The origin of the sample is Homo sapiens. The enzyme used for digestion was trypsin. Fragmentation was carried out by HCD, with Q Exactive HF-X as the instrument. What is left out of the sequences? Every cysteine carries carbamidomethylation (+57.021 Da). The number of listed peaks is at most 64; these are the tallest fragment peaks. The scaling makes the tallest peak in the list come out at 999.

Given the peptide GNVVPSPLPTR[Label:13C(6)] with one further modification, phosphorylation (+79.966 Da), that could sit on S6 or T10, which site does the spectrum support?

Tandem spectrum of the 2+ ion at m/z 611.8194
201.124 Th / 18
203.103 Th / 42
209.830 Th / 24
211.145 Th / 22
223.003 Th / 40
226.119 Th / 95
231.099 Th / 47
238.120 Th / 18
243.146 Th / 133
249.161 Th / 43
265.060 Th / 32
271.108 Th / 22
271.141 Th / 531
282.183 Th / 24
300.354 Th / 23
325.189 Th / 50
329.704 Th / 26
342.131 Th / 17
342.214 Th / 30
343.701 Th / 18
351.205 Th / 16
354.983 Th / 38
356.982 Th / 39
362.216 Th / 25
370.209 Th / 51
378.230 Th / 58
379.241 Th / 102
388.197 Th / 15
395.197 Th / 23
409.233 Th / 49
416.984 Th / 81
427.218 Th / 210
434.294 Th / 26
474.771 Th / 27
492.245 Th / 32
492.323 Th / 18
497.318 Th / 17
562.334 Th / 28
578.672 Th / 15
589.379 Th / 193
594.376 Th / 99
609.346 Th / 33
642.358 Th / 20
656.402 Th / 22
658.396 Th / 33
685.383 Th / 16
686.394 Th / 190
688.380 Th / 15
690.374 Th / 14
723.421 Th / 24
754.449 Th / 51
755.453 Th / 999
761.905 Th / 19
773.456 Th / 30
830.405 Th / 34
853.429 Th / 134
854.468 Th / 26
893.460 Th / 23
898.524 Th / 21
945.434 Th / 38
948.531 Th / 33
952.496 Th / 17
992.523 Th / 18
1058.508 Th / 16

y3 at 379.241, y4 at 492.323 and y5 at 589.379 can be explained by S6 but not by T10. So it is S6: GNVVPS[Phospho]PLPTR[Label:13C(6)].

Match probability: 0.99
Fragment matches: internal PL = 211.15, a3 = 243.15, internal PS[Phospho] = 265.06, b3 = 271.14, y6-H3PO4²⁺ = 329.70, a4 = 342.21, y3-NH3 = 362.22, b4 = 370.21, y7-H3PO4²⁺ = 378.23, y3 = 379.24, y7²⁺ = 427.22, y4 = 492.32, y5 = 589.38, y6-H3PO4 = 658.40, y7-H3PO4 = 755.45, y7 = 853.43, y8 = 952.50